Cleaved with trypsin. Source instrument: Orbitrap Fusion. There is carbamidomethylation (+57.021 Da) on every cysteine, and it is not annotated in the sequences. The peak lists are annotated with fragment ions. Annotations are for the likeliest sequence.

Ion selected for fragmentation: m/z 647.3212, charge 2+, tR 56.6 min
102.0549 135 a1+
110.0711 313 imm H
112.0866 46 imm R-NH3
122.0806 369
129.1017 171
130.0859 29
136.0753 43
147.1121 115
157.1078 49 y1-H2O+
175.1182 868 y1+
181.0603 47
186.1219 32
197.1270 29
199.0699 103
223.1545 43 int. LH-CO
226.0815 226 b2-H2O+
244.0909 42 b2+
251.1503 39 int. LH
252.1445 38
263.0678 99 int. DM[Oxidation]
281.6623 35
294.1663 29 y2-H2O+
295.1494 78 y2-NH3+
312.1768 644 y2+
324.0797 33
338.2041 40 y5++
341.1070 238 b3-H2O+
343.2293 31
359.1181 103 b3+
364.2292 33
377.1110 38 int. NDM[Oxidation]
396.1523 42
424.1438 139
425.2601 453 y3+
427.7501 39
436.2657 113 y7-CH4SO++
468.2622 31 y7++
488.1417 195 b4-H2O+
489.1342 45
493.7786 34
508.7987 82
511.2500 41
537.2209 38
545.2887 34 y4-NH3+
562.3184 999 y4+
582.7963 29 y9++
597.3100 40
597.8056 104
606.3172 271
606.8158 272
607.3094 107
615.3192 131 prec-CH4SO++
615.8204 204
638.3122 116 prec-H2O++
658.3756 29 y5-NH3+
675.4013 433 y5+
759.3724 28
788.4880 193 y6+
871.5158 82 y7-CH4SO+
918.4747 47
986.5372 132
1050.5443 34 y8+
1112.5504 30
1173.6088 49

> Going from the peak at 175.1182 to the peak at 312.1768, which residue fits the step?
The gap comes to 137.0586. The residue that fits is histidine (H), residue mass 137.0589.

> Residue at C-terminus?
R = arginine.

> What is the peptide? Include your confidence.
ENDM[Oxidation]LLHLHR
Confidence: 0.99

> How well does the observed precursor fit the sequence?
m/z (calc) = 647.3221; error = -1.3 ppm.

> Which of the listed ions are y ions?
y1, y2, y3, y4, y5, y6, y7, y8 and y9.

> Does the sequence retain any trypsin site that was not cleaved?
Zero missed sites.